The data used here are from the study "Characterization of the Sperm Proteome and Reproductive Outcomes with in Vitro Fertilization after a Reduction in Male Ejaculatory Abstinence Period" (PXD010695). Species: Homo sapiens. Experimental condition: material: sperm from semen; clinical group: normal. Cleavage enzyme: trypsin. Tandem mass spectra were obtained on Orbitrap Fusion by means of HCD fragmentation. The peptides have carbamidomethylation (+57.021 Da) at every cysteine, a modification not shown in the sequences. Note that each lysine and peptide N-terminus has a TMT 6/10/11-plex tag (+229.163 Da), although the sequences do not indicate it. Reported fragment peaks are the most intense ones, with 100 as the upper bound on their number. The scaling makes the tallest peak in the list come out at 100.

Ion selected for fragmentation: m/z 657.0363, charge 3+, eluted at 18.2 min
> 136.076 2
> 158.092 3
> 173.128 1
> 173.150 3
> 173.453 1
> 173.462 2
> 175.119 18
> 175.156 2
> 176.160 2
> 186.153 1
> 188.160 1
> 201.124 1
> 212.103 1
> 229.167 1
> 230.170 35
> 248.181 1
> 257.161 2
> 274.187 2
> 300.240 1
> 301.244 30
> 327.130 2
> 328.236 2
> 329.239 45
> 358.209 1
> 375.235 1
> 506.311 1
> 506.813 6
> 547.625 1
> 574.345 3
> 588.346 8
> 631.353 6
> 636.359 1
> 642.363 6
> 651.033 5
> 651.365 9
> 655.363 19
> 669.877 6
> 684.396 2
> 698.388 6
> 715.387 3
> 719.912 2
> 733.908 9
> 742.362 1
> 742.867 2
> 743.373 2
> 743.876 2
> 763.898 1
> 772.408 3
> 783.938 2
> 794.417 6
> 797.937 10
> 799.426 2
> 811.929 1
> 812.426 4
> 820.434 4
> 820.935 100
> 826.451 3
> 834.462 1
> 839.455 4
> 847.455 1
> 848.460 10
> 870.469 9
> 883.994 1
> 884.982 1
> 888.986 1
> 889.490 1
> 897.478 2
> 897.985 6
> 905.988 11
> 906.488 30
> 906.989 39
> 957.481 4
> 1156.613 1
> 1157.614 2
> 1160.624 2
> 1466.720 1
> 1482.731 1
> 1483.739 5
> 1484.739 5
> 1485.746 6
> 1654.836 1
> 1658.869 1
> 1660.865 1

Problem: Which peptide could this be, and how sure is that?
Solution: VPNDKYYGAQTVR (very high, 99%)

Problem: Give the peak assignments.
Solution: 136.076 -> imm Y, 158.092 -> y1-NH3, 173.128 -> internal-TV-CO, 175.119 -> y1, 201.124 -> internal-TV, 212.103 -> internal-PN, 230.170 -> intact tag, 257.161 -> y2-NH3, 274.187 -> y2, 301.244 -> a1, 327.130 -> internal-PND, 329.239 -> b1, 358.209 -> y3-NH3, 375.235 -> y3, 506.813 -> b5(2+), 547.625 -> y12(3+), 588.346 -> b6(2+), 631.353 -> y6, 636.359 -> internal-DKY, 651.033 -> parent-H2O(3+), 651.365 -> parent-NH3(3+), 655.363 -> b4, 669.877 -> b7(2+), 684.396 -> internal-KYY, 698.388 -> b8(2+), 715.387 -> y10(2+), 733.908 -> b9(2+), 763.898 -> y11-NH3(2+), 772.408 -> y11(2+), 794.417 -> y7, 797.937 -> b10(2+), 799.426 -> internal-DKYY, 811.929 -> y12-H2O(2+), 812.426 -> y12-NH3(2+), 820.935 -> y12(2+), 839.455 -> b11-H2O(2+), 847.455 -> internal-PNDKY, 848.460 -> b11(2+), 888.986 -> b12-H2O(2+), 889.490 -> b12-NH3(2+), 957.481 -> y8